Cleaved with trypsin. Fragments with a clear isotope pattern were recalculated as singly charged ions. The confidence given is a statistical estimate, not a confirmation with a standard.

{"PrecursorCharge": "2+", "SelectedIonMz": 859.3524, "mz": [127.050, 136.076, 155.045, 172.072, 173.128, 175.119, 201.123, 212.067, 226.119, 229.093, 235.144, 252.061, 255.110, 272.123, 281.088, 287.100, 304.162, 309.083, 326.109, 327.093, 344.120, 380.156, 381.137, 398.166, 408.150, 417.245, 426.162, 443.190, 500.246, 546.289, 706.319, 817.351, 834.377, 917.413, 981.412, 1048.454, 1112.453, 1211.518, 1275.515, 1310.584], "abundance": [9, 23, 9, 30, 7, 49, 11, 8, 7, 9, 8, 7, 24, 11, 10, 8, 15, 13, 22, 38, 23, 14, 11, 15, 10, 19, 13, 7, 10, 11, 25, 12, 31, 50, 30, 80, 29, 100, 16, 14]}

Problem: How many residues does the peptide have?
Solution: 14 amino acid residues.

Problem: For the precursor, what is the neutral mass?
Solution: Computed: 1716.690 Da. Method: (m/z − 1.00728) × 2.

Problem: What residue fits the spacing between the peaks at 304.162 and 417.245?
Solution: With a residue mass of 113.084, leucine or isoleucine (L/I) matches the gap of 113.083.

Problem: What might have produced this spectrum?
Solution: GNGDVYMM(ox)QC(cam)ELER
Certainty: near certain, 98%

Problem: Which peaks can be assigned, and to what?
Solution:
imm Y	136.08
b2-NH3	155.05
b2	172.07
y1	175.12
b3-NH3	212.07
b3	229.09
GDV internal	272.12
NGD internal	287.10
y2	304.16
b4-H2O	326.11
b4-NH3	327.09
b4	344.12
y3	417.25
b5-NH3	426.16
b5	443.19
y4	546.29
y5	706.32
y6-NH3	817.35
y6	834.38
y7-CH4SO	917.41
y7	981.41
y8-CH4SO	1048.45
y8	1112.45
y9-CH4SO	1211.52
y9	1275.52
y10-CH4SO	1310.58